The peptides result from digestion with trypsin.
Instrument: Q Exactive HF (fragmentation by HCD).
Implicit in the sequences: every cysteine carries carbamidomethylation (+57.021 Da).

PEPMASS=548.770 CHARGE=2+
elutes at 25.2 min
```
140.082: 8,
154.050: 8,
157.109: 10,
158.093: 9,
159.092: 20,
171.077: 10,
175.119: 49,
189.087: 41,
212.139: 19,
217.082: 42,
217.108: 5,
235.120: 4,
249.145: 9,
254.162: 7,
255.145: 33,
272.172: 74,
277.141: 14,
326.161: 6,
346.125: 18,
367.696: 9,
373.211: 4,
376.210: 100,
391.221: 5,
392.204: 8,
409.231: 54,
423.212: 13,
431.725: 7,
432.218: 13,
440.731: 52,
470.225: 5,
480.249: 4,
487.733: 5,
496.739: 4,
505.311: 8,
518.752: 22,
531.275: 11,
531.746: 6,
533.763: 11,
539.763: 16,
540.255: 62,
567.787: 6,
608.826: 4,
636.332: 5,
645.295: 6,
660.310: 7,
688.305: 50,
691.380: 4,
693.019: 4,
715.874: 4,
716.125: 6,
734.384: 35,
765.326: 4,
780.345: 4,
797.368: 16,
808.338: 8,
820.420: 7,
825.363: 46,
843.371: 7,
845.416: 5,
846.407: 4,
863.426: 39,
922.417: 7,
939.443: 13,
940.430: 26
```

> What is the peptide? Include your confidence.
SEEWRHPR (98%)

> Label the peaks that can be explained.
157.109 [y1-H2O]; 158.093 [y1-NH3]; 159.092 [imm(W)]; 175.119 [y1]; 189.087 [a2]; 217.082 [b2]; 235.120 [HP internal]; 254.162 [y2-H2O]; 255.145 [y2-NH3]; 272.172 [y2]; 346.125 [b3]; 367.696 [y5-NH3(2+)]; 376.210 [y5(2+)]; 391.221 [y3-H2O]; 392.204 [y3-NH3]; 409.231 [y3]; 431.725 [y6-H2O(2+)]; 432.218 [y6-NH3(2+)]; 440.731 [y6(2+)]; 480.249 [WRH internal]; 496.739 [y7-NH3(2+)]; 539.763 [precursor-H2O(2+)]; 540.255 [precursor-NH3(2+)]; 660.310 [a5]; 688.305 [b5]; 734.384 [y5-NH3]; 797.368 [a6]; 808.338 [b6-NH3]; 825.363 [b6]; 863.426 [y6-NH3]; 922.417 [b7]

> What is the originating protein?
12S seed storage protein CRC (CRC, Q96318), residues 321 to 328 (shared; other genes: 1).

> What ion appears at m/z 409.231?
The annotation at m/z 409.231 is y3, which stands for the last 3 residues (HPR), charge 1+.